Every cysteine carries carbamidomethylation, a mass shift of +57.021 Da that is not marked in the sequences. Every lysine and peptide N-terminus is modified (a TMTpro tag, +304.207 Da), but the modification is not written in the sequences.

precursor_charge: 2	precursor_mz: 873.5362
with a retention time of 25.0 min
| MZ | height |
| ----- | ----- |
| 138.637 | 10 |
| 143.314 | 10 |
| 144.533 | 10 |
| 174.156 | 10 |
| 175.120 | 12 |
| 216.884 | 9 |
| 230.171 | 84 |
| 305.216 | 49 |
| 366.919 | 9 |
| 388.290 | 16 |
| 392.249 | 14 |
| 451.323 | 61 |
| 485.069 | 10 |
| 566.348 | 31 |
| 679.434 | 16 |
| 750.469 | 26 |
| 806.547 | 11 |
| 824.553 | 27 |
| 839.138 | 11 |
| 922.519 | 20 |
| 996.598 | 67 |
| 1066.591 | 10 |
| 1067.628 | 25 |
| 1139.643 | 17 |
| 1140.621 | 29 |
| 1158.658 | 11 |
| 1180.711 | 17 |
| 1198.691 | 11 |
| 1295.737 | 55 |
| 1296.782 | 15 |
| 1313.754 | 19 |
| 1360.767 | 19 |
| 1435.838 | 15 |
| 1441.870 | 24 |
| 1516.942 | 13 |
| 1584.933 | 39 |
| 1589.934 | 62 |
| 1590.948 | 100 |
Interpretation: SKGDALDK (confidence 99%)
Molecular formula: C58[13C]21H135N13[15N]6O23 | Order taken from the database: G3-D4
Identified fragments: 305.216 (whole tag); 392.249 (b(1)); 451.323 (y(1)); 566.348 (y(2)); 679.434 (y(3)); 750.469 (y(4)); 806.547 (b(2)-H2O); 824.553 (b(2)); 922.519 (y(6)); 996.598 (b(4)); 1067.628 (b(5)); 1180.711 (b(6)); 1295.737 (b(7))

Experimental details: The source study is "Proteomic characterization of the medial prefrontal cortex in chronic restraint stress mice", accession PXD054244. Organism of origin: Mus musculus. Medial prefrontal cortex lysed in SDS buffer with protease inhibitors, reduced with DTT, alkylated with iodoacetamide, acetone precipitated, digested, TMT labelled; LC-MS/MS on Orbitrap Fusion Lumos. Sample conditions: material: medial prefrontal cortex. The sample was digested using trypsin. Spectra from Orbitrap Fusion Lumos.